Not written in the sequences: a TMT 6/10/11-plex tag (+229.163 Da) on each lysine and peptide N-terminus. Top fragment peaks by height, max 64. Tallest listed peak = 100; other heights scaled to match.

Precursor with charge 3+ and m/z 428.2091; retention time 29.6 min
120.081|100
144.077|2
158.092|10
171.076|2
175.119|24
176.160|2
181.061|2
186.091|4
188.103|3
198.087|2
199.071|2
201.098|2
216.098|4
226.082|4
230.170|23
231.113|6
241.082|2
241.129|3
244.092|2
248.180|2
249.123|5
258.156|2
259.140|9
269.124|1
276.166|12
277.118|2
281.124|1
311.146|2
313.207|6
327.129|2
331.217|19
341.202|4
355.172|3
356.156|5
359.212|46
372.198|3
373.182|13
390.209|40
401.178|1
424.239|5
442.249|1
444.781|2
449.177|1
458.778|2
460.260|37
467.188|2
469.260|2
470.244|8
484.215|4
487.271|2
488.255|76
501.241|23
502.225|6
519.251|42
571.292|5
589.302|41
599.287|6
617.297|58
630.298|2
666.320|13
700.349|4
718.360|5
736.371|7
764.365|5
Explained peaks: 175.119 y_1 +R, 276.166 y_2 +T, 390.209 y_3 +N, 519.251 y_4 +E, 666.320 y_5 +F, 359.212 b_1 +E, 488.255 b_2 +E, 617.297 b_3 +E, 764.365 b_4 +F, 158.092 y_1-NH3, 258.156 y_2-H2O, 259.140 y_2-NH3, 372.198 y_3-H2O, 373.182 y_3-NH3, 501.241 y_4-H2O, 502.225 y_4-NH3, 470.244 b_2-H2O, 599.287 b_3-H2O, 331.217 a_1, 460.260 a_2, 589.302 a_3, 736.371 a_4, 188.103 int. NT-CO, 198.087 int. NT-H2O, 216.098 int. NT, 226.082 int. EN-H2O, 244.092 int. EN, 249.123 int. EF-CO, 277.118 int. EF, 120.081 F immonium, 230.170 cleaved tag
Likeliest peptide: EEEFENTR (99%)
Formula: C51[13C]4H84N13[15N]O21
Theoretical neutral mass: 1281.6040 Da
Error: +1.1 ppm
Neutral mass: 1281.605 Da
Stretches of unproven order: none

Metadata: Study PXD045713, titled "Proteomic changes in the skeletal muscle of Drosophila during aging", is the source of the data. The sample material stems from Drosophila melanogaster. The sample: run type: fraction series; strain: w1118; material: thorax (skeletal muscle), male; mixed conditions: age 1 week and 8 weeks; fraction: 10. Enzymatic digestion was performed using trypsin. Acquisition: HCD on Orbitrap Fusion.